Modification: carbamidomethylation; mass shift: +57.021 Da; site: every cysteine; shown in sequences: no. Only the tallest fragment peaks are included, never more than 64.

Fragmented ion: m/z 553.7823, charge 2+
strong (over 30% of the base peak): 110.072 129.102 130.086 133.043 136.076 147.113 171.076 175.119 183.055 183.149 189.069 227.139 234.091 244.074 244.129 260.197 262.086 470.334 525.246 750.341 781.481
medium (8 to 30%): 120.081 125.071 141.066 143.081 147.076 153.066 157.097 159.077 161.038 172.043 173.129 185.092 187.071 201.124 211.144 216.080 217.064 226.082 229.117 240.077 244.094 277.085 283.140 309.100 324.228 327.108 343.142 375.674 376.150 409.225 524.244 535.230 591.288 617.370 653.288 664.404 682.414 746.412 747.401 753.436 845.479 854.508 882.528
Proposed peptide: CTVEM[+15.9949]PILK (prob. 0.99)
PTMs: oxidation on M5
Formula: C47H83N11O15S2
Monoisotopic mass: 1105.5512 Da
Cleavages seen: 6 of 8
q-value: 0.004
Measured neutral mass: 1105.550 Da
Termini: one end was not made by the enzyme
Order not shown by the fragments: C1-T2, P6-I7
Peak assignments: 129.102 is y1-H2O, 130.086 is y1-NH3, 133.043 is a1, 147.113 is y1, 234.091 is a2, 244.074 is b2-H2O, 260.197 is y2, 262.086 is b2, 324.228 is int PIL, 343.142 is b3-H2O, 470.334 is y4, 617.370 is y5, 682.414 is y6-CH4SO, 746.412 is y6, 781.481 is y7-CH4SO, 845.479 is y7, 882.528 is y8-CH4SO

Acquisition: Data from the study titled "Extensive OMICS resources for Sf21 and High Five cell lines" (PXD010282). Species in the dataset: Spodoptera frugiperda and Trichoplusia ni. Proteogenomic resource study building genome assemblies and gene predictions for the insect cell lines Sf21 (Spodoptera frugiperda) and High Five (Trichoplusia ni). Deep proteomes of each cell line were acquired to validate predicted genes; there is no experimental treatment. Sample details: strain: Sf21; material: cells; extract: tryptic peptides, high pH reversed-phase prefractionated; method: MaxQuant Andromeda peak list, HCD FTMS. Digestion of the proteins employed trypsin. The software merged each recognised isotope cluster into one peak at charge 1.